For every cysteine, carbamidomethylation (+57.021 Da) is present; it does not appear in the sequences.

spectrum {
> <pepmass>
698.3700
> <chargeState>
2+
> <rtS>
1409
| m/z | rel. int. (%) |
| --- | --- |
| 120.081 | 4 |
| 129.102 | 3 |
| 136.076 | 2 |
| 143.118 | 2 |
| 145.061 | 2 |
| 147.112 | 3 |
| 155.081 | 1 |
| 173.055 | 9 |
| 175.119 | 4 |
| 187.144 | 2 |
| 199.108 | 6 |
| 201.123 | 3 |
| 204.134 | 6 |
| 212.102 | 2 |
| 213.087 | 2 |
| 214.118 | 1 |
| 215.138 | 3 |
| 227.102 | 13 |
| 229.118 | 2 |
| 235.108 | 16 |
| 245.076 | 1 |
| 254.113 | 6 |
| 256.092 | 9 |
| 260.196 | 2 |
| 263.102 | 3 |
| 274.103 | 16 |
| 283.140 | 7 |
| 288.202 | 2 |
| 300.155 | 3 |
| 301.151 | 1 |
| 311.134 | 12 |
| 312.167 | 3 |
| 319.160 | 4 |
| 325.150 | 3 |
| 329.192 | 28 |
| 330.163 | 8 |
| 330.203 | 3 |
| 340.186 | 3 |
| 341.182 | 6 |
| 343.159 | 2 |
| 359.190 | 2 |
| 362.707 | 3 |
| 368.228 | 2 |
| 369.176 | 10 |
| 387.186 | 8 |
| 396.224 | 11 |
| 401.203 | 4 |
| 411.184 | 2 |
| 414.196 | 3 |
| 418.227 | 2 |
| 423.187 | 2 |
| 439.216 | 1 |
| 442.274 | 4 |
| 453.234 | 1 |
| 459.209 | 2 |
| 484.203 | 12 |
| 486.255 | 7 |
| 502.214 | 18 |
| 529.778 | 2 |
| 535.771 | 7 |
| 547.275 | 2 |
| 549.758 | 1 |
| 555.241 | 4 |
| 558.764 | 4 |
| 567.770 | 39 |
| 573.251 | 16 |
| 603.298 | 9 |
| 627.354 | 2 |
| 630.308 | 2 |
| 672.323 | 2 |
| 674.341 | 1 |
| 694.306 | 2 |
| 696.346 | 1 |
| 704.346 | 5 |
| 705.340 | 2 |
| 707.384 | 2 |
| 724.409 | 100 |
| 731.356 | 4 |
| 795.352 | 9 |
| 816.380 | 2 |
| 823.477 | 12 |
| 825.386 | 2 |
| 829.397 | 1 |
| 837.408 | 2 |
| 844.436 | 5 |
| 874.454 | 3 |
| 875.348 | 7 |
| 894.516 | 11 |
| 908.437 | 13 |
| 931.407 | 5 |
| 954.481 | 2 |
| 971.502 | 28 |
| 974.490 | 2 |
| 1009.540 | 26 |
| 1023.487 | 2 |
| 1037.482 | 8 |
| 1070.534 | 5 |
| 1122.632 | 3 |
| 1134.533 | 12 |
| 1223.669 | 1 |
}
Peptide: (carb)-ETIDAVPNAIPGR
Estimated confidence: confident, 99%
Next best: none close
Formula: C59H98N18O21
Precursor error: +7.2 ppm
Share of listed intensity explained: 53%
Protein: BUB3-interacting and GLEBS motif-containing protein ZNF207 (ZNF207, O43670)
Location: 60-72
Precursor neutral mass: 1394.725 Da
Order taken from the database: N8-A9, P11-G12
Assignments: {"724.409": "y7+", "329.192": "y3+", "1009.540": "y10+", "502.214": "b4+", "573.251": "b5+", "274.103": "b2+", "484.203": "b4-H2O+", "823.477": "y8+", "396.224": "int PNAI", "894.516": "y9+", "369.176": "b3-H2O+", "256.092": "b2-H2O+", "173.055": "b1+", "330.163": "int TID", "387.186": "b3+", "283.140": "int PNA", "175.119": "y1+", "401.203": "int TIDA", "442.274": "y4+", "555.241": "b5-H2O+", "300.155": "int IDA", "1122.632": "y11+", "312.167": "y3-NH3+", "215.138": "int TI", "201.123": "int ID-CO", "362.707": "y7++", "229.118": "int ID", "672.323": "b6+", "187.144": "int TI-CO", "707.384": "y7-NH3+", "212.102": "int PN", "627.354": "y6+", "359.190": "a3+", "145.061": "a1+", "1223.669": "y12+", "155.081": "int PG"}

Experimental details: Source species: Homo sapiens. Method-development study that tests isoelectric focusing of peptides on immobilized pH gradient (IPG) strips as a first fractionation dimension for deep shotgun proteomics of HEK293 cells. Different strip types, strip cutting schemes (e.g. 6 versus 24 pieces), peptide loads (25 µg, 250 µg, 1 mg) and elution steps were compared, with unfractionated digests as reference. Sample details: run type: fraction series; strain: HEK293; material: cells; fraction: 03. Enzyme used for proteolysis: trypsin. The fragments were produced by HCD.